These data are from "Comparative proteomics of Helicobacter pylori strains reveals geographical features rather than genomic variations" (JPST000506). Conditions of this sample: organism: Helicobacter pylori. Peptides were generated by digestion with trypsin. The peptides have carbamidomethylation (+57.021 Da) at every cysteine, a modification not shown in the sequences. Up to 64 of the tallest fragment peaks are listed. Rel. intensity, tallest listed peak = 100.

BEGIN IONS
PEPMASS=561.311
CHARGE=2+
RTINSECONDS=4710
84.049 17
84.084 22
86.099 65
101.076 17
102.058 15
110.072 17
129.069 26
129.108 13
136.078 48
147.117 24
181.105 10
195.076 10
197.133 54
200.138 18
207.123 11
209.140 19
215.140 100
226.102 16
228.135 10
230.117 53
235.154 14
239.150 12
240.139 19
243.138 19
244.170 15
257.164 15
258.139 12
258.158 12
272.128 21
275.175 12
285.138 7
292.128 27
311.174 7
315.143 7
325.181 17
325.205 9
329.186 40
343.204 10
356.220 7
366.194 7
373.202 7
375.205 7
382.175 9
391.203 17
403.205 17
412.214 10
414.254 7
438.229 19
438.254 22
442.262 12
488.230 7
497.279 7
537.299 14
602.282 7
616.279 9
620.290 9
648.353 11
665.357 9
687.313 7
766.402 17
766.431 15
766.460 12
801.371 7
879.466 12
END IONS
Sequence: EIITQVYQK
Probability: 0.99
Chemical formula: C51H84N12O16; Calculated monoisotopic mass: 1120.6128 Da; Bond coverage: 6 of 8; Residues the ladder does not order: E1-I2, Q8-K9
Fragment annotation: 86.099 (Imm-L/I), 136.078 (Imm-Y), 215.140 (a_2), 243.138 (b_2), 258.139 (y_2-17), 275.175 (y_2), 356.220 (b_3), 438.229 (y_3), 442.262 (ITQV internal), 537.299 (y_4), 665.357 (y_5), 766.402 (y_6)